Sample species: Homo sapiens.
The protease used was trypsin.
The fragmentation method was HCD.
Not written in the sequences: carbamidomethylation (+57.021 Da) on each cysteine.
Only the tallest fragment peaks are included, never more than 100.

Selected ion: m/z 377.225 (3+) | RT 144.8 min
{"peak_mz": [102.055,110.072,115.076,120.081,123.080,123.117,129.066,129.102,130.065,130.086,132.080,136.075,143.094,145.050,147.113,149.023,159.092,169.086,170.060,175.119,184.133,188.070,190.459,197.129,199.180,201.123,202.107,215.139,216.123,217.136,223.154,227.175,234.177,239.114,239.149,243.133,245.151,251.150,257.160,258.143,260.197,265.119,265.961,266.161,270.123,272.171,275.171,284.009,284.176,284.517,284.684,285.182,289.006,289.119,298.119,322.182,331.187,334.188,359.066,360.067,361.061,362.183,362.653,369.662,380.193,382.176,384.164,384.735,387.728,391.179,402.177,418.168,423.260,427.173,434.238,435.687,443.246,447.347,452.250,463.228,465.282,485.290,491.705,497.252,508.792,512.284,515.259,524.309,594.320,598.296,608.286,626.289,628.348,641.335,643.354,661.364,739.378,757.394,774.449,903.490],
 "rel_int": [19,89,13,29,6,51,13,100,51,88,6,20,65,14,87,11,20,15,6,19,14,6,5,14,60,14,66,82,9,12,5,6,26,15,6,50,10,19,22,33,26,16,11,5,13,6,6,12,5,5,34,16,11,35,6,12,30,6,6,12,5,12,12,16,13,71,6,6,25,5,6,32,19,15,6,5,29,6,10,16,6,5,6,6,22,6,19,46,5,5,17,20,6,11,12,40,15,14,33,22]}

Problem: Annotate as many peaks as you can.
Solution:
102.055  immonium E
110.072  immonium H
129.102  y1-H2O
130.086  y1-NH3
136.075  immonium Y
147.113  y1
199.180  a2
227.175  b2
260.197  y2
322.182  y5-H2O²⁺
331.187  y5²⁺
362.183  internal ELH-H2O
380.193  internal ELH
384.164  internal HTY-H2O
387.728  y6²⁺
402.177  internal HTY
423.260  y3
443.246  y7-H2O²⁺
452.250  y7²⁺
508.792  y8²⁺
515.259  internal LHTY
524.309  y4
643.354  y5-H2O
661.364  y5
774.449  y6
903.490  y7

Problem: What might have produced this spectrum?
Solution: LLELHTYLK
Confidence: secure, 99%

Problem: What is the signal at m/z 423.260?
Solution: The ion y3 accounts for m/z 423.260: the last 3 residues (YLK), charge 1+.

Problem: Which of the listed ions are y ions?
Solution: y1, y2, y3, y4, y5, y6, y7 and y8.

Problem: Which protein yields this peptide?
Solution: Dynein axonemal heavy chain 2 (DNAH2, Q9P225), residues 1047 to 1055.